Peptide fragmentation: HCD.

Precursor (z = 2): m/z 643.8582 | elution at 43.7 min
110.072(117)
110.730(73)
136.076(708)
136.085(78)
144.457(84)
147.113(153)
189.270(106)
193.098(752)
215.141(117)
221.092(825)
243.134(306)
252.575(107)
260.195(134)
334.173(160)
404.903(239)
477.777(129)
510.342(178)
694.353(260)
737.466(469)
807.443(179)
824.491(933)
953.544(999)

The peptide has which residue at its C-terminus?
Lysine (K).

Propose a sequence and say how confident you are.
GYIESVQHILK
Reliability: 99%
Lower-ranked matches: none

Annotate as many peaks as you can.
| m/z | ion |
|---|---|
| 110.072 | imm H |
| 136.076 | imm Y |
| 147.113 | y1 |
| 193.098 | a2 |
| 215.141 | internal-IE-CO |
| 221.092 | b2 |
| 243.134 | internal-IE |
| 260.195 | y2 |
| 334.173 | b3 |
| 510.342 | y4 |
| 737.466 | y6 |
| 824.491 | y7 |
| 953.544 | y8 |

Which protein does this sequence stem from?
Mitochondrial genome maintenance exonuclease 1 (MGME1, Q9BQP7), residues 204 to 214.

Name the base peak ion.
The peak at m/z 953.544 is y8: the last 8 residues (ESVQHILK), charge 1+.

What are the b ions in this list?
b2 and b3.